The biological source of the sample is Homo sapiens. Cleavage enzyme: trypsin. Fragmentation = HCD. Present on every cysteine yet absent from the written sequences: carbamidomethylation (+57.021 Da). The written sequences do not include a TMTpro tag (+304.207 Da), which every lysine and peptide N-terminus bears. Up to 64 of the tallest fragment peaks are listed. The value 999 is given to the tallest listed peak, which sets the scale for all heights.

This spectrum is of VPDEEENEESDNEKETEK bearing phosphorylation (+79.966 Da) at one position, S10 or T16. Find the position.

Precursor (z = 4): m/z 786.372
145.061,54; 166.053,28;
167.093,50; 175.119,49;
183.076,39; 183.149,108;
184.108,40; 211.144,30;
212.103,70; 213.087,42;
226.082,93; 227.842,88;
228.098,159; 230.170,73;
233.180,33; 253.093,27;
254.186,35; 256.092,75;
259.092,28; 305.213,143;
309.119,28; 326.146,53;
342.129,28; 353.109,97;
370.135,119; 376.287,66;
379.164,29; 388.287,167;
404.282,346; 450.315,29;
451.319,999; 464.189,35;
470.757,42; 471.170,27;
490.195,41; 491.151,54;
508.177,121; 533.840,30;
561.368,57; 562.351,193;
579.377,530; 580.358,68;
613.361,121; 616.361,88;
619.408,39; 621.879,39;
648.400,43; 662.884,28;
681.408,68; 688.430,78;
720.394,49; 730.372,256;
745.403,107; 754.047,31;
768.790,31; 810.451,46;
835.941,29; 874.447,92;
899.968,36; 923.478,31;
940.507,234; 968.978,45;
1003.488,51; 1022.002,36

Evidence: y5++ at 621.879, y3 at 681.408 and y4 at 810.451. Fits S10. Does not fit T16. The modification is assigned to S10: VPDEEENEES(+79.97)DNEKETEK.

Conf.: secure, 99%
Interpreted peaks: 305.213 = intact tag, 342.129 = int(PDE), 376.287 = a1, 404.282 = b1, 451.319 = y1, 471.170 = int(PDEE), 562.351 = y2-H2O, 580.358 = y2, 613.361 = y5-NH3++, 616.361 = b3, 621.879 = y5++, 681.408 = y3, 745.403 = b4, 810.451 = y4, 874.447 = b5, 899.968 = y10-H3PO4++, 1003.488 = b6